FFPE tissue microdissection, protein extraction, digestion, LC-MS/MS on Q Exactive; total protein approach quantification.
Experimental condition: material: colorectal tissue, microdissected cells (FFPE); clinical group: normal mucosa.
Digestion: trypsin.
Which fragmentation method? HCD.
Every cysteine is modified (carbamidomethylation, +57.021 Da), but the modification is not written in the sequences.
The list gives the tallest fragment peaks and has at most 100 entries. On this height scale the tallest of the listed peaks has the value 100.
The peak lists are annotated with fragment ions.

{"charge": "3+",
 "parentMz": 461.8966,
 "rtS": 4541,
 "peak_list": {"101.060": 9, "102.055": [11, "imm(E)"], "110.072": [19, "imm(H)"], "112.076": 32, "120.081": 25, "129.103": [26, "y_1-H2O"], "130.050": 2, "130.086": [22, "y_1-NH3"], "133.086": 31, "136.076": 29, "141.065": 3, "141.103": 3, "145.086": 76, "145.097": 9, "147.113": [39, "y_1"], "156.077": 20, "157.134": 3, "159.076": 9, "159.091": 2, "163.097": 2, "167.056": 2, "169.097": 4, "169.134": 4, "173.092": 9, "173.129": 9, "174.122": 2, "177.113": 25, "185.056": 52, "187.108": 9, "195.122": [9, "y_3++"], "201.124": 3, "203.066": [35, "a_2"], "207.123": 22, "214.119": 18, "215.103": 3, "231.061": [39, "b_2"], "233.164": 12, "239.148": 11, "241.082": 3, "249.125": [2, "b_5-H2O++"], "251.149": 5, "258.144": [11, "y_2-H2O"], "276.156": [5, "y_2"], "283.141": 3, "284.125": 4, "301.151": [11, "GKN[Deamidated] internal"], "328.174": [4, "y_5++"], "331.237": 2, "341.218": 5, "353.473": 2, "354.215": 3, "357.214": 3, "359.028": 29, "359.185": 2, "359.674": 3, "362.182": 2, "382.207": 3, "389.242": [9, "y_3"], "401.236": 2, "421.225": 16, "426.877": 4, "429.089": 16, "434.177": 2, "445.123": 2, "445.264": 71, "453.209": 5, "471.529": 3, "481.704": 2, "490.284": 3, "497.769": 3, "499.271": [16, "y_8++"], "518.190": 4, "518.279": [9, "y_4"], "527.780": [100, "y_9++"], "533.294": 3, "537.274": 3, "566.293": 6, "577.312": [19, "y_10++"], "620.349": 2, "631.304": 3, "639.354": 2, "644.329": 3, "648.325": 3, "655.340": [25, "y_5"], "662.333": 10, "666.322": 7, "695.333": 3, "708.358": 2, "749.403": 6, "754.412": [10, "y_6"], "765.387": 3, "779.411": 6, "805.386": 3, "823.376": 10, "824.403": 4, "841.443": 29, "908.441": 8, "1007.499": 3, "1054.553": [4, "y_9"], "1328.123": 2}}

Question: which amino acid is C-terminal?
It is lysine (K).

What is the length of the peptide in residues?
12 amino acid residues.

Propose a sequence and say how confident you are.
1) DDVGKN[Deamidated]VHELEK - very strong